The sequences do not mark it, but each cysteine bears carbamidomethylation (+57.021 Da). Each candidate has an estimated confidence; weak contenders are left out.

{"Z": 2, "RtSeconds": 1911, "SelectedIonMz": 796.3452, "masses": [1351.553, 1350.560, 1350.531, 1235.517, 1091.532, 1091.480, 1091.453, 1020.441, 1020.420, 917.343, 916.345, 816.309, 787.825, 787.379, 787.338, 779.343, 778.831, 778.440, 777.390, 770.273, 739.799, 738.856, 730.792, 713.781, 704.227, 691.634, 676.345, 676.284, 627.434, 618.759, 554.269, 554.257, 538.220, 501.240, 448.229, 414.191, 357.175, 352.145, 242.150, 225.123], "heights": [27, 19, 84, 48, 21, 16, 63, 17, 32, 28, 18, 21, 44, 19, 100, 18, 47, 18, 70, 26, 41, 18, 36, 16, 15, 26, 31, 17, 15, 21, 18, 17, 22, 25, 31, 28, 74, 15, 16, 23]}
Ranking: {"LQDGSAY(ph)TIDWSR": "99%"}
Modifications: phosphorylation on Y7
Share of listed intensity explained: 61%
Bonds covered: 9 of 12
Observed mass: 1590.676 Da
Peak assignments: 787.34 parent-H2O++; 1350.53 y11; 357.18 b3; 777.39 y6; 1091.45 y8; 1235.52 y10; 787.83 parent-NH3++; 739.80 y12++; 730.79 y12-H2O++; 1020.42 y7; 448.23 y3; 676.35 y5; 414.19 b4; 225.12 b2-NH3; 916.35 b8; 554.26 b6-H2O; 242.15 b2

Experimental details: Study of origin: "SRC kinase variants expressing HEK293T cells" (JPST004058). The sample material stems from Homo sapiens. Experimental condition: strain: HEK293T; material: cell lysate; extract: TiO2 phosphopeptide enrichment. The peptides result from digestion with trypsin.